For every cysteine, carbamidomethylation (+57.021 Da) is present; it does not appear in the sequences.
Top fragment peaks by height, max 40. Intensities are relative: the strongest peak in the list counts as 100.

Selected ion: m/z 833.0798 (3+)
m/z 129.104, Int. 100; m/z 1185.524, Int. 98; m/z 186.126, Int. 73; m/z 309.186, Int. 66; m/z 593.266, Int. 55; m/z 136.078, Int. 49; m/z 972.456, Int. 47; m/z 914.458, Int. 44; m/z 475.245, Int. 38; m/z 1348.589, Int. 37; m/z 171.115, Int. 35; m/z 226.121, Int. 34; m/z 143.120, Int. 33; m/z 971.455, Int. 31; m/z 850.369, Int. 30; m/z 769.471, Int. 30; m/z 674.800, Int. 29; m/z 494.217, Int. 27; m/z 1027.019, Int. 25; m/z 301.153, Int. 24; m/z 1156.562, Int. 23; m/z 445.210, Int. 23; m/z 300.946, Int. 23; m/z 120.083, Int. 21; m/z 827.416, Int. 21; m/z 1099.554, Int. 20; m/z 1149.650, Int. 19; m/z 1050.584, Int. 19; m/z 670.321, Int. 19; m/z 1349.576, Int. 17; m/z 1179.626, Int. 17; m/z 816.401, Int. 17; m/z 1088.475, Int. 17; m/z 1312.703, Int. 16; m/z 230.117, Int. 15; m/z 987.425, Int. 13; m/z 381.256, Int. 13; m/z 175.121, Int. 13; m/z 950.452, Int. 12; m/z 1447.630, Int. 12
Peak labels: 136.078 [Y immonium]; 143.120 [internal AV-CO]; 171.115 [internal AV]; 175.121 [y1]; 186.126 [b2]; 226.121 [internal PQ]; 301.153 [b3]; 381.256 [internal PVLA]; 445.210 [b5]; 475.245 [y3]; 494.217 [y7++]; 593.266 [y9++]; 670.321 [b7]; 674.800 [y10++]; 816.401 [y13++]; 827.416 [precursor-NH3+++]; 850.369 [y6]; 914.458 [y15++]; 987.425 [y7]; 1027.019 [y17++]; 1050.584 [b11]; 1088.475 [y8]; 1149.650 [b12]; 1156.562 [y20++]; 1185.524 [y9]; 1312.703 [b13]; 1348.589 [y10]
Peptide: GKN(deam)GSPQPVLAVYPTHEMDWNR - 98%
Modified residues: deamidation on N3 | Formula: C110H165N31O34S | Error: +12.8 ppm | Matched intensity: 67% | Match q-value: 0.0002 | Precursor neutral mass: 2496.218 Da

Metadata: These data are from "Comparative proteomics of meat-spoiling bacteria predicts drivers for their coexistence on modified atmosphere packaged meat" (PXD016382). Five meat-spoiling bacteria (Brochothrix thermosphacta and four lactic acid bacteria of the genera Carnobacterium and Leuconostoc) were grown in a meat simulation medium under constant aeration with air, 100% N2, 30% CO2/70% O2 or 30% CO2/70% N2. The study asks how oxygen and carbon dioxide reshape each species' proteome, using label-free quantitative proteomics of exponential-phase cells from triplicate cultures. The sample: material: bacterial cells; medium: meat simulation medium; time: exponential growth phase. Protease: trypsin. Spectra were acquired by HCD fragmentation; the instrument was Q Exactive HF-X.